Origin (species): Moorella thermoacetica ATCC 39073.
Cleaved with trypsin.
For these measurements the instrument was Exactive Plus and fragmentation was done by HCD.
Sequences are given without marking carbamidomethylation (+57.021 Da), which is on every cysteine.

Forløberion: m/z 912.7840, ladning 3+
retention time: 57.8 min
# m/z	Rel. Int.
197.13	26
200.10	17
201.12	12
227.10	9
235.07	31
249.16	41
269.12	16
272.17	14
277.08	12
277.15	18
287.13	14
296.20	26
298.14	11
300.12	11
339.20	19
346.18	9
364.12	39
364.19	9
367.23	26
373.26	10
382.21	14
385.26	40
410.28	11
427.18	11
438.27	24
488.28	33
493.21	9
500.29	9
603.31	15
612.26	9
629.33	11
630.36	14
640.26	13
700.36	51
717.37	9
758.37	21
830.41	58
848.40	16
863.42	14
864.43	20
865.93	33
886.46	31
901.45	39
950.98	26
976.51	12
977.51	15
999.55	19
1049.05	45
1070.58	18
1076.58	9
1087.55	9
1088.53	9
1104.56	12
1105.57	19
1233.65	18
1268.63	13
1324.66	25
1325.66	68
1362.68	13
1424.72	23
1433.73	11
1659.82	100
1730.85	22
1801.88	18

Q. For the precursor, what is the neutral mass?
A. Computed: 2735.330 Da. Method: (m/z − 1.00728) × 3.

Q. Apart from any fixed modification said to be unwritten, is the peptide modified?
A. Yes, record oxidation on M4.

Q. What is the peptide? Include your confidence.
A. YLSM[Oxidation]EPVVAAPEAEYAIKEEDLPR 99%

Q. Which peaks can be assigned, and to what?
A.
197.13 → internal PV
201.12 → internal LS
227.10 → internal EP
235.07 → internal SM[Oxidation]
249.16 → a2+
272.17 → y2+
277.08 → internal M[Oxidation]E
277.15 → b2+
296.20 → internal PVV
298.14 → internal APE
339.20 → internal VAAP
346.18 → b3-H2O+
364.12 → internal SM[Oxidation]E
364.19 → b3+
367.23 → internal PVVA
385.26 → y3+
427.18 → internal PEAE
438.27 → internal PVVAA
493.21 → b4-H2O+
500.29 → y4+
612.26 → a5+
629.33 → y5+
640.26 → b5+
717.37 → y12++
758.37 → y6+
830.41 → y14++
865.93 → y15++
886.46 → y7+
901.45 → y16++
950.98 → y17++
999.55 → y8+
1049.05 → y19++
1070.58 → y9+
1104.56 → y20-H2O++
1233.65 → y10+
1362.68 → y11+
1433.73 → y12+
1659.82 → y14+
1730.85 → y15+
1801.88 → y16+

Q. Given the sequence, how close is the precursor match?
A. The deviation from the calculated m/z of 912.7861 is -2.3 ppm.